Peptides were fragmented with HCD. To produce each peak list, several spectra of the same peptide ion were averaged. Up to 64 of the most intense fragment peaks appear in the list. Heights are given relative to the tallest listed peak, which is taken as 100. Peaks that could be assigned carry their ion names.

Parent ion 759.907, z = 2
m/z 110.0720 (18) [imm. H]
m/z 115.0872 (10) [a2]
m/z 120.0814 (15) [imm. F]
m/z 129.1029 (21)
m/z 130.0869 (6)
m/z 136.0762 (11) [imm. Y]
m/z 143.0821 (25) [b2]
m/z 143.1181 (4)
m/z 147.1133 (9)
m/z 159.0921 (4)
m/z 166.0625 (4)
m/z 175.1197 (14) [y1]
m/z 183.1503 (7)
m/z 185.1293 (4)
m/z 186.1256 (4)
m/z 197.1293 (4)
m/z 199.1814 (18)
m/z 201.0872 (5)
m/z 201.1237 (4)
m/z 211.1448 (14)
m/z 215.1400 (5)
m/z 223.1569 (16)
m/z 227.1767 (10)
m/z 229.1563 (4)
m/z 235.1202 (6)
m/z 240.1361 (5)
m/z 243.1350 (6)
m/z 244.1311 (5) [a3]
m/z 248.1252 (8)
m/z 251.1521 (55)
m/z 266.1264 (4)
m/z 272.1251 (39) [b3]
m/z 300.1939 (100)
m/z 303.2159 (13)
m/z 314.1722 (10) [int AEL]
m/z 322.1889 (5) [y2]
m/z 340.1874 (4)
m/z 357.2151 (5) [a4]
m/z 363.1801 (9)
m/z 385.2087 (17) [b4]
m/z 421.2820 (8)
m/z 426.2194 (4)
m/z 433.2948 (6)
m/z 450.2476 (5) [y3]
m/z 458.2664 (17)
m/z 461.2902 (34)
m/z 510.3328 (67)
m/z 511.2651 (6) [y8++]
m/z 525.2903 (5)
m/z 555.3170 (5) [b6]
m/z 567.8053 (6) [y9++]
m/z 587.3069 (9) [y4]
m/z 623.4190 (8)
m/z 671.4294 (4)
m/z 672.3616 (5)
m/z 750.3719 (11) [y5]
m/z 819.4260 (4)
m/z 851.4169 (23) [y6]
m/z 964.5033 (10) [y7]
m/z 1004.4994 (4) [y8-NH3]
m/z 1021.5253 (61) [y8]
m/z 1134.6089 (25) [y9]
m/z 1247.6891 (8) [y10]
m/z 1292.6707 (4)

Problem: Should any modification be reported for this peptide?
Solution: No modifications to list.

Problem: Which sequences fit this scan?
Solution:
1. AAELLGLTYHQFR [99%]

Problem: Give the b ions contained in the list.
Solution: b2, b3, b4 and b6.

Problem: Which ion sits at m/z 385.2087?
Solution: m/z 385.2087 represents b4, namely the first 4 residues (AAEL), charge 1+.

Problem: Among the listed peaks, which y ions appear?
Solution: y1, y2, y3, y4, y5, y6, y7, y8, y9 and y10.

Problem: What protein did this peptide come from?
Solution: Psp operon transcriptional activator (pspF, P37344), residues 305 to 317.